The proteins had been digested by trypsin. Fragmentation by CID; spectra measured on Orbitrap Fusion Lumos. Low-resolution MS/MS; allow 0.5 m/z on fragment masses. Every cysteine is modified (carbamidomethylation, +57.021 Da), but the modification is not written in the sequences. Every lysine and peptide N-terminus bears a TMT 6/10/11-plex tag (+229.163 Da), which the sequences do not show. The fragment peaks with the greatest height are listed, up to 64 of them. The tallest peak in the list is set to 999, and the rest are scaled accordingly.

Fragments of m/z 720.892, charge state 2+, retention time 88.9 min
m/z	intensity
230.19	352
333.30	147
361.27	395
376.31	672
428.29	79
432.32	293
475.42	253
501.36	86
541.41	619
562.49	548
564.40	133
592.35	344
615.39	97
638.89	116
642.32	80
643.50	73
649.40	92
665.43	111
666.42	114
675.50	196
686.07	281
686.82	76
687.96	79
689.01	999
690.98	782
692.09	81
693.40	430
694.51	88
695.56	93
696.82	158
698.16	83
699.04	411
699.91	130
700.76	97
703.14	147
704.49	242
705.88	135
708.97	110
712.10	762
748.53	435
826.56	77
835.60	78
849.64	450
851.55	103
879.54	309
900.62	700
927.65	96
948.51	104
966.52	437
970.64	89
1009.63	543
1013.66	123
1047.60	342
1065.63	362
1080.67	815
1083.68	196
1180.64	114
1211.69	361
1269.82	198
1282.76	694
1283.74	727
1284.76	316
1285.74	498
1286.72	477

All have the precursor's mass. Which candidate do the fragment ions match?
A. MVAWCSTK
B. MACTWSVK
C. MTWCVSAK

B fits best. For the b and y ions, the match counts are 5 for A, 14 for B and 4 for C.

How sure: 99%
Peak assignments: {"333.30": "a1", "361.27": "b1", "376.31": "y1", "432.32": "b2", "475.42": "y2", "562.49": "y3", "564.40": "a3", "592.35": "b3", "665.43": "a4", "693.40": "b4", "694.51": "b4 iso1", "712.10": "prec-H2O++", "748.53": "y4", "849.64": "y5", "879.54": "b5", "948.51": "b6-H2O", "966.52": "b6", "1009.63": "y6", "1047.60": "b7-H2O", "1065.63": "b7", "1080.67": "y7"}